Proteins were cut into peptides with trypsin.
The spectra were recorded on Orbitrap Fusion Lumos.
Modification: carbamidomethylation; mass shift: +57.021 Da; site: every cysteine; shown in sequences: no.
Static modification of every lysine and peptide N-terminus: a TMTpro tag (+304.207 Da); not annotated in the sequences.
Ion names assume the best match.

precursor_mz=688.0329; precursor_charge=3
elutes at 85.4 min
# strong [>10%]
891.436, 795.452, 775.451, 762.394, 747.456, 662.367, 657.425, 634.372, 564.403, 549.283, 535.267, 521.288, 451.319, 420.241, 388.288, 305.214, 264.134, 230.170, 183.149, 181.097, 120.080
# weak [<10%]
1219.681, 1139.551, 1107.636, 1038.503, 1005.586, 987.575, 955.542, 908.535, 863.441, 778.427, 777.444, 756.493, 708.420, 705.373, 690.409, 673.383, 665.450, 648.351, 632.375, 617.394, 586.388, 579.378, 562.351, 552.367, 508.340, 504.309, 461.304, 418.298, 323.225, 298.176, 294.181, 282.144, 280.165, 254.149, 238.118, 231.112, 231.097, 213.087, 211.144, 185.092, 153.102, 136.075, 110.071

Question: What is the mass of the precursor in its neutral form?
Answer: 2061.077 Da = 3 × (m/z − 1.00728).

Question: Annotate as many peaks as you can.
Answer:
451.319 y(1) +K
564.403 y(2) +I
665.450 y(3) +T
420.241 b(1) +D
535.267 b(2) +D
648.351 b(3) +L
705.373 b(4) +G
762.394 b(5) +G
891.436 b(6) +E
1038.503 b(7) +F
1139.551 b(8) +T
863.441 a(6)
120.080 imm. F
305.214 cleaved tag

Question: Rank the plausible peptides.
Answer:
- DDLGGEFTEETIK 0.99